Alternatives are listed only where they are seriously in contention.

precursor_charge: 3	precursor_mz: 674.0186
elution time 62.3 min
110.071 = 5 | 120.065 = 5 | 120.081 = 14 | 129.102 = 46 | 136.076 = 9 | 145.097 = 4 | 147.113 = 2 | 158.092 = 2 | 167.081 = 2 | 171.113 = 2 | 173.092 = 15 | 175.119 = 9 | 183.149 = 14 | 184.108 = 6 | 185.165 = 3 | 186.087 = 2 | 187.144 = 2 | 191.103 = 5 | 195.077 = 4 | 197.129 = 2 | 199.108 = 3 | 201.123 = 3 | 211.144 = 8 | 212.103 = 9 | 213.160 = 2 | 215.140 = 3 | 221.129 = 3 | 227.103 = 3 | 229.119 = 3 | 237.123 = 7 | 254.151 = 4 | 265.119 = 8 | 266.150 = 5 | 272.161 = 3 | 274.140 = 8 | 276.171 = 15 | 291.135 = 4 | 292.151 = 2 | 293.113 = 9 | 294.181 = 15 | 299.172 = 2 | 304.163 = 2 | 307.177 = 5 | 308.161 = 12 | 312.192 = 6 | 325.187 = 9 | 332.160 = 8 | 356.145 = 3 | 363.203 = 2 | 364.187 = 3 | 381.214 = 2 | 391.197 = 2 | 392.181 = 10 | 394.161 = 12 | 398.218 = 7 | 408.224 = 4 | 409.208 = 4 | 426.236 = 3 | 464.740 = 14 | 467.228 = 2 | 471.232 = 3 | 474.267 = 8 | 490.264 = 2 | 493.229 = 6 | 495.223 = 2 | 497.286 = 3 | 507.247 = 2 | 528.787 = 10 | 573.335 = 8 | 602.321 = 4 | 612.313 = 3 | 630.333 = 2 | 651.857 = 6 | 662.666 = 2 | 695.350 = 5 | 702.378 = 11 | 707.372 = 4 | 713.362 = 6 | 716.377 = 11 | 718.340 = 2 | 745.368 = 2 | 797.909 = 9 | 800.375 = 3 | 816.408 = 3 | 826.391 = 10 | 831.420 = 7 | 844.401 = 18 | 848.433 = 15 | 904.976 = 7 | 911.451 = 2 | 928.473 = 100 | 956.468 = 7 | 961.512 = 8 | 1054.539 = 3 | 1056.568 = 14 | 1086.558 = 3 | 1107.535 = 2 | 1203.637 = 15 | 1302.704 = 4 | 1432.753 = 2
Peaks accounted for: y1 +R (175.12), y2 +E (304.16), y4 +GL (474.27), y5 +V (573.34), y6 +E (702.38), y7 +E (831.42), y8 +P (928.47), y8²⁺ (464.74), y9 +K (1056.57), y9²⁺ (528.79), y10 +F (1203.64), y10²⁺ (602.32), y11 +V (1302.70), y11²⁺ (651.86), y12²⁺ +E (716.38), y13²⁺ +Y (797.91), y14²⁺ +T (848.43), y15²⁺ +L (904.98), b2 +NP (212.10), b3 +L (325.19), b4 +T (426.24), b6 +YE (718.34), y1-NH3 (158.09), y8-NH3 (911.45), y12-H2O²⁺ (707.37), b2-NH3 (195.08), b3-H2O (307.18), b3-NH3 (308.16), b4-H2O (408.22), b4-NH3 (409.21), b7-NH3 (800.38), a2 (184.11), int. GL (171.11), int. PL-CO (183.15), int. LT-CO (187.14), int. LT-H2O (197.13), int. PE-CO (199.11), int. EV-CO (201.12), int. PL (211.14), int. LT (215.14), int. PE (227.10), int. EV (229.12), int. TY-CO (237.12), int. TY (265.12), int. FK (276.17), int. YE (293.11), int. PLT-H2O (294.18), int. PLT (312.19), int. PEE (356.15), int. YEV (392.18), int. TYE (394.16), int. TYEV (493.23), int. LTYE (507.25), immonium F (120.08), immonium Y (136.08)
Assignment: NPLTYEVFKPEEVGLER, near certain, 99%
Modifications: none
Elemental formula: C92H142N22O29
Mass error: +1.3 ppm
Matched intensity: 67%
Neutral mass: 2019.034 Da
Residues the ladder does not order: N1-P2, G14-L15

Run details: Proteins were cut into peptides with trypsin. Tandem mass spectra were obtained on Orbitrap Exploris 480 by means of HCD fragmentation.